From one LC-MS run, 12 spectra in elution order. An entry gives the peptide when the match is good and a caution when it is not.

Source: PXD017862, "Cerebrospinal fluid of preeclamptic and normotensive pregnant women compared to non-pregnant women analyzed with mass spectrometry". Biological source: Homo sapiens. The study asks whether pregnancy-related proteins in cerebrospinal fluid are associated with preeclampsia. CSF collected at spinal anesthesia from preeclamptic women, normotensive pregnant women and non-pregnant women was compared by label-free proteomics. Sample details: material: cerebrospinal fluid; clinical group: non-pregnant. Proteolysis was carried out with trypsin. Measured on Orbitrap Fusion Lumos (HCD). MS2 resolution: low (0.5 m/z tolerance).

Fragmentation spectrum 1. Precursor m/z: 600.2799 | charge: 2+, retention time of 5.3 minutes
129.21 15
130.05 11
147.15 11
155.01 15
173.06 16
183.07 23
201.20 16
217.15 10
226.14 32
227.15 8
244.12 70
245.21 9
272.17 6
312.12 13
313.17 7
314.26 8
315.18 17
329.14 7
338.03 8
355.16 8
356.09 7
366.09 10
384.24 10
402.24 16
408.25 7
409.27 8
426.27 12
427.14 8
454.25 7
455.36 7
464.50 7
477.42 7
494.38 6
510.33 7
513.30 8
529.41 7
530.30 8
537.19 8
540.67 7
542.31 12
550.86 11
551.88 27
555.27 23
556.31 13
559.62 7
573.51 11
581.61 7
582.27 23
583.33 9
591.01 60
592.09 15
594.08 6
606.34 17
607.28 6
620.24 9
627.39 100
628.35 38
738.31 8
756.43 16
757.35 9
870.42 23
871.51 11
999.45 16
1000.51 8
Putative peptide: Q[Deamidated]AENEPQSAPK
Match probability: 98%
Cleavages seen: 9 of 10 | From protein: Secretogranin-2 (SCG2, P13521)
Explained peaks:
- y(6), 627.39
- y(2), 244.12
- precursor-H2O++, 591.01
- y(6) M+1, 628.35
- y(2)-H2O, 226.14
- b(5)-H2O, 555.27
- y(8), 870.42
- b(2)-H2O, 183.07
- y(3), 315.18
- y(4), 402.24
- y(9), 999.45
- b(2), 201.20
- a(2), 173.06
- y(7), 756.43
- b(3)-H2O, 312.12
- y(1), 147.15
- y(8) M+1, 871.51
- y(4)-H2O, 384.24
- y(7) M+1, 757.35
- y(5), 530.30
- y(9) M+1, 1000.51
- y(5)-NH3, 513.30
- y(6)++, 314.26

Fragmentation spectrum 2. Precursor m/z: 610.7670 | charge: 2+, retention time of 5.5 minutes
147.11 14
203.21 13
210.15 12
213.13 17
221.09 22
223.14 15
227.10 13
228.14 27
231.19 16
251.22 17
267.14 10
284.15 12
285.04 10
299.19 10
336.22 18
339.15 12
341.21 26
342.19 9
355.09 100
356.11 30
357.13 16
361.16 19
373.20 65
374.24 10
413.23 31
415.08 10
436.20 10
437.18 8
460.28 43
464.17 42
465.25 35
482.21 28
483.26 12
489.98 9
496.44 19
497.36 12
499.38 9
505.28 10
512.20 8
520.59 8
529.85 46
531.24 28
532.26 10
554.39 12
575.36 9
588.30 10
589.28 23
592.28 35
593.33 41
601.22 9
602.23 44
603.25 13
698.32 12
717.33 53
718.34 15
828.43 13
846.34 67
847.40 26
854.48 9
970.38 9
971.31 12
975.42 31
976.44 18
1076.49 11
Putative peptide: GSTEQ[Deamidated]DAASPEK
Match probability: 98%
Cleavages seen: 8 of 11 | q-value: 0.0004 | From protein: Amyloid beta precursor like protein 1 (APLP1, P51693)
Explained peaks:
- y(8), 846.34
- y(3), 373.20
- y(7), 717.33
- y(4), 460.28
- y(9), 975.42
- y(5), 531.24
- b(3)-H2O, 228.14
- y(8) M+1, 847.40
- y(9) M+1, 976.44
- y(7) M+1, 718.34
- y(1), 147.11
- y(10), 1076.49
- y(3) M+1, 374.24
- y(5) M+1, 532.26
- b(6)-H2O, 601.22

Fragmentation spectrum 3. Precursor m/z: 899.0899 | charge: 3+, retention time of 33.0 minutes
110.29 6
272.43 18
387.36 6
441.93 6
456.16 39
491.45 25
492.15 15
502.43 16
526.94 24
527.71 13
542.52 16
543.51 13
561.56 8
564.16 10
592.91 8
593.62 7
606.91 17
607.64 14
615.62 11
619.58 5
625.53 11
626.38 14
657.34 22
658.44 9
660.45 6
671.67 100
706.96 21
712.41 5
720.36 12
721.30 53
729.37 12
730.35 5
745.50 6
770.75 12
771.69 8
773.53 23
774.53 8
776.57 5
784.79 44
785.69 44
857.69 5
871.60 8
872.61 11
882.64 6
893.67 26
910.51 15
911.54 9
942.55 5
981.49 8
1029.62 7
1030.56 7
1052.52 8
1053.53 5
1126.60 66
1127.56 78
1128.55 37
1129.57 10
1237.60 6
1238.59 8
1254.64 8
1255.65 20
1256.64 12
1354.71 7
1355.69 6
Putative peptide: unidentified

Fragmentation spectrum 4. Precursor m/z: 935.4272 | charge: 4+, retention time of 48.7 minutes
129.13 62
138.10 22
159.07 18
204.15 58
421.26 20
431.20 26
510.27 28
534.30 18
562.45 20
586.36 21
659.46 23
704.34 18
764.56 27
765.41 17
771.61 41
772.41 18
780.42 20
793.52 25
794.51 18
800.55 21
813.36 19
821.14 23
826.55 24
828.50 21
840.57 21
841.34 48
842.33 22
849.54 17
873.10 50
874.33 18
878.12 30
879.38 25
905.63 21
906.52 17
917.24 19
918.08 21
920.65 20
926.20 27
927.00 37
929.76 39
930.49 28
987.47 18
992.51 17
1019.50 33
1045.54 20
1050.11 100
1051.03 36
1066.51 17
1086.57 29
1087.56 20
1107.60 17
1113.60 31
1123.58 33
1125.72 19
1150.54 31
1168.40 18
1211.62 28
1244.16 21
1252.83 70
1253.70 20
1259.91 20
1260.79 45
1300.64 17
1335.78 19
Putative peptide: DHSHGPPLPQGPPPLLPMSC[Carbamidomethyl]SSC[Carbamidomethyl]Q[Deamidated]HATFGTN[Deamidated]GAQR
Match probability: 75%
Explained peaks:
- y(19)++, 1050.11
- y(24)+++, 873.10
- b(8), 841.34
- b(26)+++, 929.76
- b(11), 1123.58
- y(22)++, 1211.62
- b(15)++, 764.56
- y(4), 431.20
- b(16)++, 821.14
- b(13)++, 659.46
- b(8) M+1, 842.33
- y(23)+++, 840.57
- y(23)++, 1259.91
- b(8)++, 421.26
- b(11)++, 562.45
- a(8), 813.36
- y(7), 704.34
- b(5), 534.30
- b(13)-NH3, 1300.64
- b(10), 1066.51
- y(18)-H2O++, 992.51

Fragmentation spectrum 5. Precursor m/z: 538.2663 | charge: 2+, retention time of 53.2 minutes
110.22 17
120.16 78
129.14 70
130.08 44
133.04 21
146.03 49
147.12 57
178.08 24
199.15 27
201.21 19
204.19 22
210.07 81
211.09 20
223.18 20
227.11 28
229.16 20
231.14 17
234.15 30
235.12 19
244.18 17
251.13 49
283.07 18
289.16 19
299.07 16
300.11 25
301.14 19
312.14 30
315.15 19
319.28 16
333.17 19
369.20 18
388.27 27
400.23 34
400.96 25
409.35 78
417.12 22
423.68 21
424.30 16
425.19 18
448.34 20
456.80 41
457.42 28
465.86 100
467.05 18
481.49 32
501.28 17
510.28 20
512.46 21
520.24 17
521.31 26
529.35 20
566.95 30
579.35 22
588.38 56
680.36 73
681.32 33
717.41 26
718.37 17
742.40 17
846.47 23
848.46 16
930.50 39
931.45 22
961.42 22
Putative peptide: LDELRDEGK picked at isotope +1
Match probability: 70%
Could also be: LDELR[Deamidated]DEGK (prob. 20%)
From protein: Albumin (ALB, P02768)
Explained peaks under the best match:
- y(1)-H2O, 129.14
- y(1), 147.12
- y(8)++, 481.49
- y(6), 717.41
- y(7), 846.47
- y(8), 961.42
- y(2), 204.19
- y(7)++, 423.68
- b(2), 229.16
- y(4), 448.34
- y(3)-H2O, 315.15
- a(2), 201.21
- y(3), 333.17
- b(6), 742.40

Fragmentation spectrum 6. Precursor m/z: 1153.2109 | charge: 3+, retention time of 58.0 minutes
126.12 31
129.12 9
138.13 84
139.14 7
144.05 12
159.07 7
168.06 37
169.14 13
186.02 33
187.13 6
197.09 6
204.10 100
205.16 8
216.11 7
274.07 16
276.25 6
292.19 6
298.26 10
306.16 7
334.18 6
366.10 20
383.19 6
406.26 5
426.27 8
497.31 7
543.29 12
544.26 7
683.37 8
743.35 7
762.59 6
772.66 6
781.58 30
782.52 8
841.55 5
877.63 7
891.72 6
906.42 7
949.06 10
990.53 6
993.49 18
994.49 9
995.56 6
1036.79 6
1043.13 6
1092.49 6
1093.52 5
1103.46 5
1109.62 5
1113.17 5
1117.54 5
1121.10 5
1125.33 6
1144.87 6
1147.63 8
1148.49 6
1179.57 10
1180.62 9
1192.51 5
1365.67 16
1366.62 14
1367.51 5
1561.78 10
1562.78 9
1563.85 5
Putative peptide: WFKN[Deamidated]GNELSDFQTNVDPVGESVSYSIHSTAK
Match probability: 80%
Could also be: WFKNGN[Deamidated]ELSDFQTNVDPVGESVSYSIHSTAK (prob. 10%)
From protein: Tyrosine-protein phosphatase non-receptor type substrate 1 (SIRPA, P78324)
Explained peaks under the best match:
- y(4)++, 204.10
- b(2)++, 168.06
- y(15)++, 781.58
- y(9), 993.49
- y(13), 1365.67
- y(13) M+1, 1366.62
- y(5), 543.29
- b(16)++, 949.06
- y(15), 1561.78
- y(11), 1179.57
- y(1)-H2O, 129.12
- y(11) M+1, 1180.62
- y(9) M+1, 994.49
- y(13)++, 683.37
- y(9)++, 497.31
- a(2), 306.16
- y(8), 906.42
- y(7), 743.35
- b(2), 334.18
- y(10), 1092.49
- b(8), 990.53
- y(10) M+1, 1093.52
- y(4), 406.26
- b(10), 1192.51

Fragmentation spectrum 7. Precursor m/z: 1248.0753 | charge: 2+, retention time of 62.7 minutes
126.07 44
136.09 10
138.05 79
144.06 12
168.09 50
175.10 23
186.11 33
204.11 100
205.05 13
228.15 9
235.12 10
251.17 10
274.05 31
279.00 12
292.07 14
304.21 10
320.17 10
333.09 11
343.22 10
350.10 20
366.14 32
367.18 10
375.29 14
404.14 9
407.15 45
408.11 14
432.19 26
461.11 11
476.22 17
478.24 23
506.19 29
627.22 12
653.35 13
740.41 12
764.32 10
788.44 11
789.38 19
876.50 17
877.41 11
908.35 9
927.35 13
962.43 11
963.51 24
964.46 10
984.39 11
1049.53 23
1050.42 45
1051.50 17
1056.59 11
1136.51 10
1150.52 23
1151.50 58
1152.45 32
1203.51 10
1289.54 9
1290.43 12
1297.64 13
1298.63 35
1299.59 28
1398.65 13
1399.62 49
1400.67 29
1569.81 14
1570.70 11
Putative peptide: DYAGVFSDAGLTFTSSSGQQTAQ[Deamidated]R
Match probability: 98%
Cleavages seen: 18 of 23 | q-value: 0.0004 | From protein: Complement C3 (C3, P01024)
Explained peaks:
- y(11), 1151.50
- y(13), 1399.62
- b(4), 407.15
- y(10), 1050.42
- y(12), 1298.63
- y(11) M+1, 1152.45
- y(13) M+1, 1400.67
- b(5), 506.19
- y(12) M+1, 1299.59
- y(9), 963.51
- a(5), 478.24
- y(1), 175.10
- b(3), 350.10
- y(7), 789.38
- y(10) M+1, 1051.50
- y(8), 876.50
- y(4), 476.22
- y(15), 1569.81
- y(3), 375.29
- b(4) M+1, 408.11
- b(6), 653.35
- b(2), 279.00
- b(7), 740.41
- b(3)-NH3, 333.09
- y(8) M+1, 877.41
- y(15) M+1, 1570.70
- y(9) M+1, 964.46
- a(2), 251.17
- y(2), 304.21
- Imm-Y, 136.09
- b(9)-H2O, 908.35

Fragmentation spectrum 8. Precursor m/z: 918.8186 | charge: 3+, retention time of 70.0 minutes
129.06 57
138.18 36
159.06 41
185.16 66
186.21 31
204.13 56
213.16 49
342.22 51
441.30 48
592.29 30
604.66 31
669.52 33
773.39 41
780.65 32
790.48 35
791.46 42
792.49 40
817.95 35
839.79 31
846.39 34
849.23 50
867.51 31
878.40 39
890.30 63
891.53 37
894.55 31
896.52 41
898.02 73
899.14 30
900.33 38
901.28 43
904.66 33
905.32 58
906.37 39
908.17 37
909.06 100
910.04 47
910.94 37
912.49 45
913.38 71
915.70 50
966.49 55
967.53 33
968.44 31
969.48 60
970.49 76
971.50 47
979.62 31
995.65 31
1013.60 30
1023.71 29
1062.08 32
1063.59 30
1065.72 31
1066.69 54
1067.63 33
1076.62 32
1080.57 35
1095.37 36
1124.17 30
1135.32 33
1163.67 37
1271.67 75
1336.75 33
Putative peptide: VLTGN[Deamidated]PRLDLQEINNWVQAQ[Deamidated]MKGK
Match probability: 50%
Could also be: VLTGNPRLDLQEINNWVQAQ[Deamidated]MKGK picked at isotope +1 (prob. 15%); VLTGN[Deamidated]PRLDLQEINNWVQ[Deamidated]AQMKGK (prob. 5%)
Explained peaks under the best match:
- y(22)++, 1271.67
- a(2), 185.16
- y(8), 890.30
- y(1)-H2O, 129.06
- y(2), 204.13
- b(2), 213.16
- y(7), 791.46
- Imm-W, 159.06
- b(10), 1080.57
- y(19)++, 1135.32
- b(12)++, 669.52
- y(9), 1076.62
- y(15)++, 894.55
- b(15)++, 839.79
- y(5), 592.29
- b(10)-NH3, 1063.59

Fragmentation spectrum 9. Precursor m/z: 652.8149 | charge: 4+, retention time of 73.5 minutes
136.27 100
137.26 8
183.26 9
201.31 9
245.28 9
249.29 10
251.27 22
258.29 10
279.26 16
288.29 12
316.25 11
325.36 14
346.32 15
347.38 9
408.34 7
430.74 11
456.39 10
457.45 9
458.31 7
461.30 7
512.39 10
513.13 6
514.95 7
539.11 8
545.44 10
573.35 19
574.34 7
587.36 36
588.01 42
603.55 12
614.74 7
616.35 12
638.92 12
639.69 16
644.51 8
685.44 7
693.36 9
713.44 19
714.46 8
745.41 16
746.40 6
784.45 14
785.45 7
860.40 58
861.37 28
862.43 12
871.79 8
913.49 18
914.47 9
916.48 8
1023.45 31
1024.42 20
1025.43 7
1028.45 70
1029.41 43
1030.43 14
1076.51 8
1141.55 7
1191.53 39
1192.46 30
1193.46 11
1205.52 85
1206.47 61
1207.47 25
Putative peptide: unassigned

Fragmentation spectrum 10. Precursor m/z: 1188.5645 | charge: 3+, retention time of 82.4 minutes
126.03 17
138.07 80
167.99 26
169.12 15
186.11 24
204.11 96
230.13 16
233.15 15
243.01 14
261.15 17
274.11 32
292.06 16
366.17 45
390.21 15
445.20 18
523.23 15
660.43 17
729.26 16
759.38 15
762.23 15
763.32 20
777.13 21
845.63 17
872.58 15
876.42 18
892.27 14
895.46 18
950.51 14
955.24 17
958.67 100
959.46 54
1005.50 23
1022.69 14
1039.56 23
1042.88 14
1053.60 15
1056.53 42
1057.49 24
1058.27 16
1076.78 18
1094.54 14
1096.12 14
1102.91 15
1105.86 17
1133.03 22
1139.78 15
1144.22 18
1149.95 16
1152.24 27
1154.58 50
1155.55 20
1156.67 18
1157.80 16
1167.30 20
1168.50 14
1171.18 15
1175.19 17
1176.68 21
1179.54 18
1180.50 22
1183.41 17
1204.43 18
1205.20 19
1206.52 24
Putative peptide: IFEEEEVEFISVPVPEFADSDPANIVHDFNK picked at isotope +1
Match probability: 35%
Could also be: IFEEEEVEFISVPVPEFADSDPAN[Deamidated]IVHDFNK (prob. 10%)
Explained peaks under the best match:
- y(17)++, 958.67
- y(10), 1154.58
- y(19)++, 1056.53
- y(22)++, 1206.52
- b(8), 1005.50
- y(9)-H2O, 1039.56
- b(6), 777.13
- y(10) M+1, 1155.55
- b(21)++, 1205.20
- b(7), 876.42
- y(2) or b(2), 261.15
- y(15)++, 845.63
- y(20)++, 1105.86
- y(5), 660.43
- y(21)++, 1149.95
- y(7), 872.58
- y(4), 523.23
- a(2), 233.15
- b(3) or y(3)-H2O, 390.21
- y(6), 759.38
- b(2)-H2O or y(2)-H2O, 243.01

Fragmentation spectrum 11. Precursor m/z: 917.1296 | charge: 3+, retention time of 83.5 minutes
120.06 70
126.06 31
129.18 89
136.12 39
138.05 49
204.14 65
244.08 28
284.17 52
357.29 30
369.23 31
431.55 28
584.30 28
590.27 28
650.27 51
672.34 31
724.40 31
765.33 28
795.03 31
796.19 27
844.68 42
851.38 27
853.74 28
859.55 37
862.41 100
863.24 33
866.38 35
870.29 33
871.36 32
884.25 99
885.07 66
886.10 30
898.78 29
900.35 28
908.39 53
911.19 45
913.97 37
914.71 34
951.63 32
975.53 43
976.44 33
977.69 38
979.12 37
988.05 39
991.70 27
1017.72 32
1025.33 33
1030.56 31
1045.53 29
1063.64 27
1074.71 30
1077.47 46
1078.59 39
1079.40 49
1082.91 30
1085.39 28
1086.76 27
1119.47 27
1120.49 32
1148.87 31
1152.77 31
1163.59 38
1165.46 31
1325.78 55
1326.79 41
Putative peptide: not identified

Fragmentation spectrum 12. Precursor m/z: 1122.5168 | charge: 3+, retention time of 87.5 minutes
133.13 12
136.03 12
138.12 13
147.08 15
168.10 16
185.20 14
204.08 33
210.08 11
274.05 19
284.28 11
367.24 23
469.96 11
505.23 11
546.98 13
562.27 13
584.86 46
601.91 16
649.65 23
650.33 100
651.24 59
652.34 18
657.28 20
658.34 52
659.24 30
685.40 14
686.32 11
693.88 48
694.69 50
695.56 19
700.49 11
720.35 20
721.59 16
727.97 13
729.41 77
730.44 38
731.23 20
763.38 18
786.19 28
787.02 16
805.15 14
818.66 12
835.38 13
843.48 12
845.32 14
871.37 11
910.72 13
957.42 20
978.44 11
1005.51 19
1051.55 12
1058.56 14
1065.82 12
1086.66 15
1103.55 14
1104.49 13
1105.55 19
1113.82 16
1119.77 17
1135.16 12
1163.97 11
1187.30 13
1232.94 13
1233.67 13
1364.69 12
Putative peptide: QPN[Deamidated]C[Carbamidomethyl]DDPETEEAALVAIDYINQNLPWGYK picked at isotope +1
Match probability: 65%
Could also be: QPNC[Carbamidomethyl]DDPETEEAALVAIDYIN[Deamidated]QNLPWGYK picked at isotope +1 (prob. 20%)
From protein: Alpha-2-HS-glycoprotein (AHSG, P02765)
Explained peaks under the best match:
- y(5), 650.33
- b(14)++, 786.19
- y(3), 367.24
- b(8), 957.42
- y(8), 1005.51
- y(6), 763.38
- y(1), 147.08
- b(10), 1187.30
- Imm-Y, 136.03
- b(16)++, 871.37